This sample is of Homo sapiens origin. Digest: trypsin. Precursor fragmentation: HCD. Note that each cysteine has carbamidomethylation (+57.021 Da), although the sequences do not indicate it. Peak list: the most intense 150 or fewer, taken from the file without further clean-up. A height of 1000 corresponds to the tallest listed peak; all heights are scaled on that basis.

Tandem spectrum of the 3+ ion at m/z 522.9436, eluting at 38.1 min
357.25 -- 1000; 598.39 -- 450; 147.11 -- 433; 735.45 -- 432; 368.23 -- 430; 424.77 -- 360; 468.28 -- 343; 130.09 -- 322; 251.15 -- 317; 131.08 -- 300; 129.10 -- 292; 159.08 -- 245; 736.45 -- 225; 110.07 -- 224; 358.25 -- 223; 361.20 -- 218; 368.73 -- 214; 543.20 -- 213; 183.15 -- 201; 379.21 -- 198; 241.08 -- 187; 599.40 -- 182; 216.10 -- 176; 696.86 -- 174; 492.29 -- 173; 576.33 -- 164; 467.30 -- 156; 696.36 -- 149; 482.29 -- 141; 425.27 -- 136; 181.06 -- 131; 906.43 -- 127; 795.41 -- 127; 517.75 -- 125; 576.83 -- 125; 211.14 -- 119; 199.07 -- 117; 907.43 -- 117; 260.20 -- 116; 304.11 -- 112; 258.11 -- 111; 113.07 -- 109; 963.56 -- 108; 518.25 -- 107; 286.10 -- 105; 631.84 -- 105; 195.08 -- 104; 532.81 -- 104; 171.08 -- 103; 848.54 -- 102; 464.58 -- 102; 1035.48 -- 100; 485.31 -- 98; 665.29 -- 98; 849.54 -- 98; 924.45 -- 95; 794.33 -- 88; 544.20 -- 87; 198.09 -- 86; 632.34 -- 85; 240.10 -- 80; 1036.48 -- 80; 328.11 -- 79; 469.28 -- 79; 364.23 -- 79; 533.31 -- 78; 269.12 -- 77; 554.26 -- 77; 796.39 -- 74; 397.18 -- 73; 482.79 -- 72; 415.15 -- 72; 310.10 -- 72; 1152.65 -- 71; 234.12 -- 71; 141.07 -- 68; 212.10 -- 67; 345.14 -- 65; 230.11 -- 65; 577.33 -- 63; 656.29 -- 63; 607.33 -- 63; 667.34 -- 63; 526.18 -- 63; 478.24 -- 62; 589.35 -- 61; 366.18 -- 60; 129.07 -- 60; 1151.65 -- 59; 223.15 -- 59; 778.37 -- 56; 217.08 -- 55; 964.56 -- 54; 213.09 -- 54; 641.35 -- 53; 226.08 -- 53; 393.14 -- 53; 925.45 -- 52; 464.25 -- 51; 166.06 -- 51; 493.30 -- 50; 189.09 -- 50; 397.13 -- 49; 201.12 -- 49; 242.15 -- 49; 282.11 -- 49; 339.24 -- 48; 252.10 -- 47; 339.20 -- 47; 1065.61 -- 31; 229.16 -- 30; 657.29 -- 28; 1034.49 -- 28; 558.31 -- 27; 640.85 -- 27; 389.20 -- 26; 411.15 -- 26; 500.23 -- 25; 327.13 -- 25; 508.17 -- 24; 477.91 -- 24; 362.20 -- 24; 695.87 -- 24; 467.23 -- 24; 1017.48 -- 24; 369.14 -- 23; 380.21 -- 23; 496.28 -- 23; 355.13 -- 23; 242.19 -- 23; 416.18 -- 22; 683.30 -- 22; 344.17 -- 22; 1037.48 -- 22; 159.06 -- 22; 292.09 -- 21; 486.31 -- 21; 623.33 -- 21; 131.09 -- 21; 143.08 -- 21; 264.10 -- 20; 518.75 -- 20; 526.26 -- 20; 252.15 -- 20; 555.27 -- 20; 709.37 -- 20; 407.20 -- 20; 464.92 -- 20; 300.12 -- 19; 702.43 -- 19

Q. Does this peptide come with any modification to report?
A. Modifications to report: none.

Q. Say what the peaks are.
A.
357.25 y3
598.39 y5
147.11 y1
735.45 y6
368.23 y6²⁺
424.77 y7²⁺
468.28 y4-NH3
130.09 y1-NH3
251.15 internal IH
131.08 a2
129.10 y1-H2O
159.08 b2
736.45 y6 M+1
110.07 immonium H
358.25 y3 M+1
368.73 y6²⁺ M+1
183.15 internal PL-CO
379.21 internal HLQ
599.40 y5 M+1
216.10 internal SQ
696.86 y12-NH3²⁺ M+1
492.29 internal IHLQ
576.33 y10²⁺
467.30 y4-H2O
696.36 y12-NH3²⁺
482.29 y8²⁺
425.27 y7²⁺ M+1
576.83 y10²⁺ M+1
211.14 internal PL
199.07 internal ES-H2O
260.20 y2
304.11 internal STD
258.11 internal QE
963.56 y8
286.10 internal STD-H2O
631.84 y11-H2O²⁺
532.81 y9²⁺
171.08 internal ST-H2O
848.54 y7
485.31 y4
849.54 y7 M+1
198.09 internal SQ-H2O
632.34 y11-H2O²⁺ M+1
240.10 internal QE-H2O
469.28 y4-NH3 M+1
364.23 internal IHL
533.31 y9²⁺ M+1
269.12 b3-H2O
482.79 y8²⁺ M+1
1152.65 y10 M+1
141.07 b2-H2O
345.14 internal SQE
230.11 internal QE-CO
577.33 y10²⁺ M+2
366.18 internal DIH
1151.65 y10
223.15 internal IH-CO
217.08 internal ES
964.56 y8 M+1
493.30 internal IHLQ M+1
189.09 internal ST
242.15 internal LQ
339.24 y3-H2O
339.20 internal LQP
640.85 y11²⁺
327.13 internal SQE-H2O
695.87 y12-H2O²⁺
380.21 internal HLQ M+1
242.19 y2-H2O
416.18 b4
486.31 y4 M+1
131.09 y1-NH3 M+1
252.15 internal IH M+1

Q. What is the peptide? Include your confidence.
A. ASQESTDIHLQPLK (almost certain, 99%)

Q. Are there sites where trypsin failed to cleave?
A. It has none.

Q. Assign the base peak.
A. The peak at m/z 357.25 is the ion y3, which here means the last 3 residues (PLK), charge 1+.

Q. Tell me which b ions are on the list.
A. b2 and b4.

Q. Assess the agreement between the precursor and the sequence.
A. The calculated m/z equals 522.9423; accordingly, the error equals +2.6 ppm.